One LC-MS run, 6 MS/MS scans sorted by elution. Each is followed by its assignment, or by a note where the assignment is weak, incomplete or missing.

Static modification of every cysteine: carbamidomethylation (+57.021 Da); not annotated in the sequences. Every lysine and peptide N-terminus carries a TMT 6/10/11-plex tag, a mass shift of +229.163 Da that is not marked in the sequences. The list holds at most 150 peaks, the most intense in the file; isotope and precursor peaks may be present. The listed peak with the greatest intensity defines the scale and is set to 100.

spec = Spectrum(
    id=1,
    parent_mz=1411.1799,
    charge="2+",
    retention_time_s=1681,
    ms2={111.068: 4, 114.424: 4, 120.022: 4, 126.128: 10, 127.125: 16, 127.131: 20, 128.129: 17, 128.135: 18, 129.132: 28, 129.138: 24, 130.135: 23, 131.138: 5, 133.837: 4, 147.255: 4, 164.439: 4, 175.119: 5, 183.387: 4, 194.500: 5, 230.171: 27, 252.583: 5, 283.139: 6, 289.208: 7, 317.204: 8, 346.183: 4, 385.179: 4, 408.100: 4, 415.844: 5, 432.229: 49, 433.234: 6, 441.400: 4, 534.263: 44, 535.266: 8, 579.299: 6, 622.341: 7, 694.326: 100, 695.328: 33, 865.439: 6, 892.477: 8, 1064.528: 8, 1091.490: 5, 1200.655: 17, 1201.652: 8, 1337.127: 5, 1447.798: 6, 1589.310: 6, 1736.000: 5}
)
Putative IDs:
- SDFDPGQDTYQ(+0.98)HPPKDSSGQR: 0.60
- SDFDPGQDTYQHPPKDSSGQR at M+1: 0.15
- SDFDPGQ(+0.98)DTYQHPPKDSSGQR: 0.05
Deamidation and a 13C precursor both add about 1 Da.
Protein match: Aconitate hydratase, mitochondrial (Aco2, Q99KI0)
Peak annotations (first sequence): tag reporter (126.13), tag reporter (127.13), tag reporter (127.13), tag reporter (128.13), tag reporter (128.14), tag reporter (129.13), tag reporter (129.14), tag reporter (130.14), tag reporter (131.14), y1 (175.12), whole tag (230.17), int PGQ (283.14), a1 (289.21), b1 (317.20), b2 (432.23), b2 isotope (433.23), y5 (534.26), y5 isotope (535.27), b3 (579.30), b4 (694.33), b4 isotope (695.33), y17++ (1064.53), b8 (1091.49), y9 (1200.66), y9 isotope (1201.65)

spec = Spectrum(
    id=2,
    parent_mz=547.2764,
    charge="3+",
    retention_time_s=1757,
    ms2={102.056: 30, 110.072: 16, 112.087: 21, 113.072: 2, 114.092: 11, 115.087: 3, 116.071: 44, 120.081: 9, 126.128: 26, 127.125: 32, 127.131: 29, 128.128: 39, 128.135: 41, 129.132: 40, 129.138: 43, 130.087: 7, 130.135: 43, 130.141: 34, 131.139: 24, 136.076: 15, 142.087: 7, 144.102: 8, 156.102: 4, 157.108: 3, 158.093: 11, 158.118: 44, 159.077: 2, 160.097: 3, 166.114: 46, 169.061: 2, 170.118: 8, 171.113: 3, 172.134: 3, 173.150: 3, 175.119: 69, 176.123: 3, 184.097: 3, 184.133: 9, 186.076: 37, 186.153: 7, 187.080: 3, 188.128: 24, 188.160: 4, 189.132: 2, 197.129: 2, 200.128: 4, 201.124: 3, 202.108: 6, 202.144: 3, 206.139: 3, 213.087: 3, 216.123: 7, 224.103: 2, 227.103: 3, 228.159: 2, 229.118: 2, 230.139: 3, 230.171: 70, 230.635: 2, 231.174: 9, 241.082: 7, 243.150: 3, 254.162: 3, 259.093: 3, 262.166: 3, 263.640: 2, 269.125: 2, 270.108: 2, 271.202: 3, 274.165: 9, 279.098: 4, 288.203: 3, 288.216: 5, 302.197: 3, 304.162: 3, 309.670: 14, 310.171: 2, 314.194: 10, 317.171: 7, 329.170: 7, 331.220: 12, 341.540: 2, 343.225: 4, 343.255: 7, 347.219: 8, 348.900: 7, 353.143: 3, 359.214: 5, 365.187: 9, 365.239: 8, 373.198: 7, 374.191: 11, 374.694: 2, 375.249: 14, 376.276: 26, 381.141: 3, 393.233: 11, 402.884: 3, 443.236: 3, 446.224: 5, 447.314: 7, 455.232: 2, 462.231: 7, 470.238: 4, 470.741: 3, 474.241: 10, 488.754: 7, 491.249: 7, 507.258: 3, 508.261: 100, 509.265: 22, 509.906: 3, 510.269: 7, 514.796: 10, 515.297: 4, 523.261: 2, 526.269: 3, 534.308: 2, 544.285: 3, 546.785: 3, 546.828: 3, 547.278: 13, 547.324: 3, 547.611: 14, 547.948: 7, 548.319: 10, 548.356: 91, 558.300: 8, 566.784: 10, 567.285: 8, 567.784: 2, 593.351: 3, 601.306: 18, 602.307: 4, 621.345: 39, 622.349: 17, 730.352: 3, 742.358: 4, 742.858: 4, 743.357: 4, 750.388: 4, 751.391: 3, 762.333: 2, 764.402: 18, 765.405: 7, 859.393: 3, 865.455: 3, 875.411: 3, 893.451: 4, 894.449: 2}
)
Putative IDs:
- YDIE(+14.02)EEGTERR: 0.85
Modified residues: methylation on E4; Molecular formula: C66[13C]4H111N18[15N]O26; Theoretical neutral mass: 1638.8052 Da; Explained intensity: 60%; Protein match: Obscurin (Obscn, A2AAJ9)
Peak annotations: immonium E (102.06), immonium R-NH3 (112.09), tag reporter (126.13), tag reporter (127.13), tag reporter (127.13), tag reporter (128.13), tag reporter (128.14), tag reporter (129.13), tag reporter (129.14), tag reporter (130.14), tag reporter (130.14), tag reporter (131.14), immonium Y (136.08), y1-H2O (157.11), y1-NH3 (158.09), y2++ (166.11), y1 (175.12), y1 isotope (176.12), whole tag (230.17), y3++ (230.64), whole tag isotope (231.17), y5++ (309.67), y5++ isotope (310.17), y2-NH3 (314.19), y2 (331.22), y6-H2O++ (365.19), a1 (365.24), y6++ (374.19), y6++ isotope (374.69), b1 (393.23), y3-NH3 (443.24), b2 (508.26), b2 isotope (509.27), b2 2nd isotope (510.27), y4-NH3 (544.29), precursor+++ (547.28), precursor+++ isotope (547.61), precursor+++ 2nd isotope (547.95), y9++ (566.78), y9++ isotope (567.29), y9++ 2nd isotope (567.78), a3 (593.35), y5-NH3 (601.31), y5-NH3 isotope (602.31), b3 (621.35), b3 isotope (622.35), y6-NH3 (730.35), b4 (764.40), b4 isotope (765.41), y7-NH3 (859.39), a5 (865.46), b5 (893.45), b5 isotope (894.45)

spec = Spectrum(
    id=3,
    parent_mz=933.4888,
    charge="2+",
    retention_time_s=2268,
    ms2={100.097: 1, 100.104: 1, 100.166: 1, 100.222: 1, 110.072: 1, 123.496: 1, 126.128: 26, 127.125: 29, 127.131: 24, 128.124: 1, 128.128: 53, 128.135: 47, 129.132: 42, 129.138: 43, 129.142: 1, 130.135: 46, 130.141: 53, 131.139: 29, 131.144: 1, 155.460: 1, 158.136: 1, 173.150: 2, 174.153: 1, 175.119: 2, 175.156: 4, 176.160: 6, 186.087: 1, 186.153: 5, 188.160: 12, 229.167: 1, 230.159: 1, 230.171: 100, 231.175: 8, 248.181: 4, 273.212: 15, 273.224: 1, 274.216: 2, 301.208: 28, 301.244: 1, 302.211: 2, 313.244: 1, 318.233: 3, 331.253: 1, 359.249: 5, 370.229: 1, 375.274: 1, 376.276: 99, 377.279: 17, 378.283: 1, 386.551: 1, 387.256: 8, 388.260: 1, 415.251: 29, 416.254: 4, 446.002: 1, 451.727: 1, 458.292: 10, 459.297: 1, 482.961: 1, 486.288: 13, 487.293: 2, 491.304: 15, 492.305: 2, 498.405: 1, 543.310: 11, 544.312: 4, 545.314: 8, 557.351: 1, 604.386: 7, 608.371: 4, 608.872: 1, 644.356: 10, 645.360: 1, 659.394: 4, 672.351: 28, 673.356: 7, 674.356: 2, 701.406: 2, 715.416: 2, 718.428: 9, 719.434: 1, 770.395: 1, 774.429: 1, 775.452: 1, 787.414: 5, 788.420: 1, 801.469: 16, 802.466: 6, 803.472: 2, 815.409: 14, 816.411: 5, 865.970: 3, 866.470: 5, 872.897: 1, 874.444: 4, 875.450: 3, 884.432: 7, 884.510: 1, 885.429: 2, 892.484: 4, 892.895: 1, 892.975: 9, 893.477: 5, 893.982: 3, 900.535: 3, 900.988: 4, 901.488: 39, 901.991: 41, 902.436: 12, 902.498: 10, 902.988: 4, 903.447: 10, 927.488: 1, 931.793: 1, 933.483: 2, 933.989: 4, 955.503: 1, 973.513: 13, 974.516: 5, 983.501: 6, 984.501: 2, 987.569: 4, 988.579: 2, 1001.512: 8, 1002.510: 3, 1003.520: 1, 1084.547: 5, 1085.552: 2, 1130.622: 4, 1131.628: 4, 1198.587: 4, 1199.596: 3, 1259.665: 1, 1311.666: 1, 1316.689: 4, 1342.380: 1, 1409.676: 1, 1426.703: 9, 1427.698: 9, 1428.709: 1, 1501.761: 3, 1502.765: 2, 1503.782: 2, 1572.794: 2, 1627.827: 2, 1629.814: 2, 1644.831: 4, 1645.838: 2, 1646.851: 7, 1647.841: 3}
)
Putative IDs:
- ANAGEE(+14.02)SVM(+15.99)NLDK: 0.90
Modified residues: methylation on E6 and oxidation on M9; Molecular formula: C72[13C]8H134N18[15N]2O28S; Theoretical neutral mass: 1864.9606 Da; Explained intensity: 88%; Protein match: Succinate dehydrogenase [ubiquinone] flavoprotein subunit, mitochondrial (Sdha, Q8K2B3)
Peak annotations: tag reporter (126.13), tag reporter (127.13), tag reporter (127.13), tag reporter (128.12), tag reporter (128.13), tag reporter (128.14), tag reporter (129.13), tag reporter (129.14), tag reporter (129.14), tag reporter (130.14), tag reporter (130.14), tag reporter (131.14), tag reporter (131.14), int NA (186.09), whole tag (230.17), whole tag isotope (231.18), a1 (273.21), a1 isotope (274.22), b1 (301.21), b1 isotope (302.21), y1-NH3 (359.25), y1 (376.28), y1 isotope (377.28), y1 2nd isotope (378.28), a2 (387.26), a2 isotope (388.26), b2 (415.25), b2 isotope (416.25), a3 (458.29), a3 isotope (459.30), b3 (486.29), b3 isotope (487.29), y2 (491.30), y2 isotope (492.31), b4 (543.31), b4 isotope (544.31), y3 (604.39), a5 (644.36), a5 isotope (645.36), b5 (672.35), b5 isotope (673.36), b5 2nd isotope (674.36), y4-NH3 (701.41), y4 (718.43), y4 isotope (719.43), a6 (787.41), a6 isotope (788.42), y5-CH4SO (801.47), y5-CH4SO isotope (802.47), y5-CH4SO 2nd isotope (803.47), b6 (815.41), b6 isotope (816.41), a7 (874.44), a7 isotope (875.45), b7-H2O (884.43), b7-H2O isotope (885.43), y6-CH4SO (900.54), precursor-CH4SO++ (901.49), precursor-CH4SO++ isotope (901.99), b7 (902.44), precursor-CH4SO++ 2nd isotope (902.50), b7 isotope (903.45), precursor++ (933.48), precursor++ isotope (933.99), a8 (973.51), a8 isotope (974.52), b8-H2O (983.50), b8-H2O isotope (984.50), y7-CH4SO (987.57), y7-CH4SO isotope (988.58), b8 (1001.51), b8 isotope (1002.51), b8 2nd isotope (1003.52), b9-CH4SO (1084.55), b9-CH4SO isotope (1085.55), y8-CH4SO (1130.62), y8-CH4SO isotope (1131.63), b10-CH4SO (1198.59), b10-CH4SO isotope (1199.60), y9-CH4SO (1259.67), y10-CH4SO (1316.69), b12-CH4SO (1426.70), b12-CH4SO isotope (1427.70), b12-CH4SO 2nd isotope (1428.71), y12-CH4SO (1501.76), y12-CH4SO isotope (1502.77)

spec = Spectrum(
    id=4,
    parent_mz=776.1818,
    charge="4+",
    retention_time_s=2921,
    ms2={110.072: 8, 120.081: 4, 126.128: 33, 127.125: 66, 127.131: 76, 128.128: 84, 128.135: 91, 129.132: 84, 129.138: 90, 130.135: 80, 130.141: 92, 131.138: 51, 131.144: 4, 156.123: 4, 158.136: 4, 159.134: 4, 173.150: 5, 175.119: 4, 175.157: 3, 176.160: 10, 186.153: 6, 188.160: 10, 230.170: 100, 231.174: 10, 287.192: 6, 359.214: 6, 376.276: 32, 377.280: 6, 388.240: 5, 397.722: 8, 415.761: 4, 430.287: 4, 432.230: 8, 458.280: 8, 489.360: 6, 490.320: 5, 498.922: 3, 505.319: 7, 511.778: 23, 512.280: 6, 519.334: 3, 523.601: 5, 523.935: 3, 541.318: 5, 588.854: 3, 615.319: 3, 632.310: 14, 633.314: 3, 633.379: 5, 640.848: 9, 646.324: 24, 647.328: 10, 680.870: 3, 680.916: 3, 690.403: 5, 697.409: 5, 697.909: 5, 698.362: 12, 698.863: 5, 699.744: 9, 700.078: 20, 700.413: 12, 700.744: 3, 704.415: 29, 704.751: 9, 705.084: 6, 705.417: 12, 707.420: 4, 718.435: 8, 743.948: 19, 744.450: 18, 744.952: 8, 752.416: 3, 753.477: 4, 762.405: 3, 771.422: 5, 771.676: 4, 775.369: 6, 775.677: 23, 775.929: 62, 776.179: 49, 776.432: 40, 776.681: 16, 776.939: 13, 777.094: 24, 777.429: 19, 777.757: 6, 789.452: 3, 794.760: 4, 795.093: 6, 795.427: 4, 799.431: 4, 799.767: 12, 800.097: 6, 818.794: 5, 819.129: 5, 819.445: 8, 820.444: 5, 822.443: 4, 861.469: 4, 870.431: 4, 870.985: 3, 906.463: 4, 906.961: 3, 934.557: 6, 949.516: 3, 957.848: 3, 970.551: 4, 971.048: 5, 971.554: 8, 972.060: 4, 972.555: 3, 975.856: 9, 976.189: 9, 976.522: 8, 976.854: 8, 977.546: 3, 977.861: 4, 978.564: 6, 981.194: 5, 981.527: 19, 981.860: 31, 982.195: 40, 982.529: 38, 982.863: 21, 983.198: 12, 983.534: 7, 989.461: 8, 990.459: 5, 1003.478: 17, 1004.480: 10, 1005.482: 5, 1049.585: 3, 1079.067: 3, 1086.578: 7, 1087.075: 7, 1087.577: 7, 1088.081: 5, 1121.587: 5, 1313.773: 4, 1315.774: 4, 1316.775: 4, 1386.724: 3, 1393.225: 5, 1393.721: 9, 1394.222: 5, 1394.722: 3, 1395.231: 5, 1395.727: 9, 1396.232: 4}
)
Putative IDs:
- GTEDEVE(+14.02)KYSESVKDAQEK: 0.35
- GTEDE(+14.02)VEKYSESVKDAQEK: 0.35
- GTED(+14.02)EVEKYSESVKDAQEK: 0.10
The site of the modification is ambiguous.
Protein match: Tropomyosin beta chain (Tpm2, P58774)
Peak annotations (first sequence): tag reporter (126.13), tag reporter (127.13), tag reporter (127.13), tag reporter (128.13), tag reporter (128.14), tag reporter (129.13), tag reporter (129.14), tag reporter (130.14), tag reporter (130.14), tag reporter (131.14), tag reporter (131.14), whole tag (230.17), whole tag isotope (231.17), b1 (287.19), y1 (376.28), y1 isotope (377.28), b2 (388.24), y2 (505.32), y6++ (588.85), b4 (632.31), b4 isotope (633.31), y3 (633.38), b8++ (680.87), y4 (704.42), y4 isotope (705.42), b9++ (762.41), precursor-H2O++++ (771.68), y5 (819.45), y5 isotope (820.44), b7 (1003.48), b7 isotope (1004.48), b7 2nd isotope (1005.48)

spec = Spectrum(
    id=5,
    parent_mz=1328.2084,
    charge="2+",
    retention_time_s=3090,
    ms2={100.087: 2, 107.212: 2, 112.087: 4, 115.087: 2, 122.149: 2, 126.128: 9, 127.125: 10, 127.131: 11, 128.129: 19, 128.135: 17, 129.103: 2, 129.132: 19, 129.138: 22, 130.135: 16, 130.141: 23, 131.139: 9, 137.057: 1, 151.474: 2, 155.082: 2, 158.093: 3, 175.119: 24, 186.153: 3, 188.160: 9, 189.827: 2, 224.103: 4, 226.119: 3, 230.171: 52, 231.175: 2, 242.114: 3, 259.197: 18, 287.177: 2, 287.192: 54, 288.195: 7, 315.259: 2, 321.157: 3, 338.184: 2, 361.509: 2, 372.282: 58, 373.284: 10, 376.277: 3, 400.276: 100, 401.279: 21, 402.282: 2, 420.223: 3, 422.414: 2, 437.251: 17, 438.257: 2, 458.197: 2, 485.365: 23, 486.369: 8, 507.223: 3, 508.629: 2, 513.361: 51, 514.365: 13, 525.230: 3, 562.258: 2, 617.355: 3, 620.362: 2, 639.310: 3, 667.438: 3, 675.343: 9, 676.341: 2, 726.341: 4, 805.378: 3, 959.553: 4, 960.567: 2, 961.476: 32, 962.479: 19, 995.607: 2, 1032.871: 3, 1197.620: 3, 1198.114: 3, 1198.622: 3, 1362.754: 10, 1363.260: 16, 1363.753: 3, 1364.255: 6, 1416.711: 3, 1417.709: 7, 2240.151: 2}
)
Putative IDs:
- GLIPGSLQNEPTASVPPQSDVYR at M+1: 0.99
Modified residues: only the fixed ones; Molecular formula: C114[13C]4H189N30[15N]O38; Theoretical neutral mass: 2653.3914 Da; Explained intensity: 85%; Protein match: PDZ and LIM domain protein 3 (Pdlim3, O70209)
Peak annotations: immonium R-NH3 (112.09), tag reporter (126.13), tag reporter (127.13), tag reporter (127.13), tag reporter (128.13), tag reporter (128.14), tag reporter (129.13), tag reporter (129.14), tag reporter (130.14), tag reporter (130.14), tag reporter (131.14), int PG (155.08), y1-NH3 (158.09), y1 (175.12), int PGS-H2O (224.10), int PQ (226.12), whole tag (230.17), whole tag isotope (231.18), int PGS (242.11), a1 (259.20), b1 (287.19), b1 isotope (288.20), y2-NH3 (321.16), y2 (338.18), a2 (372.28), a2 isotope (373.28), b2 (400.28), b2 isotope (401.28), b2 2nd isotope (402.28), y3-NH3 (420.22), y3 (437.25), y3 isotope (438.26), a3 (485.37), a3 isotope (486.37), b3 (513.36), b3 isotope (514.37), int PPQSD (525.23), y5 (639.31), b5 (667.44), y8 (961.48), y8 isotope (962.48), b8 (995.61), y13 (1416.71), y13 isotope (1417.71)

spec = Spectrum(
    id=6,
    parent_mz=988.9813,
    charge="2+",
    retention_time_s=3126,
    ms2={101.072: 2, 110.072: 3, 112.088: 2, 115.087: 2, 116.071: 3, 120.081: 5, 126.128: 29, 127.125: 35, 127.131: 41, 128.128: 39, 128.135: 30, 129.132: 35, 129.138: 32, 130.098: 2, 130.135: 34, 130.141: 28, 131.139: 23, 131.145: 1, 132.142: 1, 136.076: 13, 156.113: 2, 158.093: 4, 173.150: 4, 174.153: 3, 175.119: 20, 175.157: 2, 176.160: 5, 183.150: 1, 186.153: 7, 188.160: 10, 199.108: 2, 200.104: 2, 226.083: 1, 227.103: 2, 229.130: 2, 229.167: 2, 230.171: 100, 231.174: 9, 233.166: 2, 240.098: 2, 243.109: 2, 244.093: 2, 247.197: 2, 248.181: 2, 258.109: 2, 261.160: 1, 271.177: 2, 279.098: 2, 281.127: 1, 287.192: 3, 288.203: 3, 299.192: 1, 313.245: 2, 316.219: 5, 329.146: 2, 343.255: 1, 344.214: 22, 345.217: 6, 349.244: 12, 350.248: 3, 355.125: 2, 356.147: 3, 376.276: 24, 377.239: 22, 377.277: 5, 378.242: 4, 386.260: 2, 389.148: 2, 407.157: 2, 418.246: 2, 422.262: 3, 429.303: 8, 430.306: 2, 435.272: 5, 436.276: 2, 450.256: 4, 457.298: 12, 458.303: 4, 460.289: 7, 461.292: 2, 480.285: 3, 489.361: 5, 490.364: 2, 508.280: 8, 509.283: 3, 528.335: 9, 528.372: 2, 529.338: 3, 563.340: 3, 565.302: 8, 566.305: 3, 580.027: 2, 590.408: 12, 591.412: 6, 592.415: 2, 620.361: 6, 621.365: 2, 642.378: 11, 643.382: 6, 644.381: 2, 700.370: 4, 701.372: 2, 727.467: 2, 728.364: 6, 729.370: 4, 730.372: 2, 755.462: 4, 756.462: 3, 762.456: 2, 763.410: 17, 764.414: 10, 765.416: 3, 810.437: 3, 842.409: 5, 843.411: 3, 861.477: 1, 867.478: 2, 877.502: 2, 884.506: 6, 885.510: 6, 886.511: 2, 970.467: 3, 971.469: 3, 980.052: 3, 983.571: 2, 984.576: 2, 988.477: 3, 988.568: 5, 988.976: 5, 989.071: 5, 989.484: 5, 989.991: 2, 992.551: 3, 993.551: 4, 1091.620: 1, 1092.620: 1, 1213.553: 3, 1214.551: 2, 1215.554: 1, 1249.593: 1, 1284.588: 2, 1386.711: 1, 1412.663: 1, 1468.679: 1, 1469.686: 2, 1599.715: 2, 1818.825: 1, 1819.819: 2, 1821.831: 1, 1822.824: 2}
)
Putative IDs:
- FMGYNQQDAQEFLR at M+1: 0.99
Modified residues: only the fixed ones; Molecular formula: C85[13C]4H131N22[15N]O26S; Theoretical neutral mass: 1974.9461 Da; Explained intensity: 66%; Protein match: Ubiquitin carboxyl-terminal hydrolase 2 (Usp2, O88623)
Peak annotations: immonium Q (101.07), immonium R-NH3 (112.09), immonium F (120.08), tag reporter (126.13), tag reporter (127.13), tag reporter (127.13), tag reporter (128.13), tag reporter (128.14), tag reporter (129.13), tag reporter (129.14), tag reporter (130.14), tag reporter (130.14), tag reporter (131.14), tag reporter (131.15), tag reporter isotope (132.14), immonium Y (136.08), y1-NH3 (158.09), y1 (175.12), whole tag (230.17), whole tag isotope (231.17), y2-NH3 (271.18), y2 (288.20), int AQE (329.15), a1 (349.24), a1 isotope (350.25), b1 (377.24), b1 isotope (378.24), y3-NH3 (418.25), y3 (435.27), y3 isotope (436.28), a2 (480.29), b2 (508.28), b2 isotope (509.28), b3 (565.30), b3 isotope (566.31), a4 (700.37), a4 isotope (701.37), b4 (728.36), b4 isotope (729.37), b4 2nd isotope (730.37), y6 (763.41), y6 isotope (764.41), y6 2nd isotope (765.42), b5 (842.41), b5 isotope (843.41), b6 (970.47), b6 isotope (971.47), precursor++ (988.48), precursor++ isotope (988.98), precursor++ 2nd isotope (989.48), precursor++ 3rd isotope (989.99), b8 (1213.55), b8 isotope (1214.55), b8 2nd isotope (1215.55), b9 (1284.59), y12 (1468.68), y12 isotope (1469.69), y13 (1599.72)

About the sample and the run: Origin (species): Mus musculus. Recorded for this sample: strain: C57BL/6 background; material: tibialis anterior muscle; health: mixed: healthy and Duchenne muscular dystrophy models; time: 16 weeks of age; multiplexed genotypes: wild type, mdx, mdx52 (3 mice each); fraction: IEF fraction 41. For digestion, trypsin was used. Instrument: Q Exactive, HCD.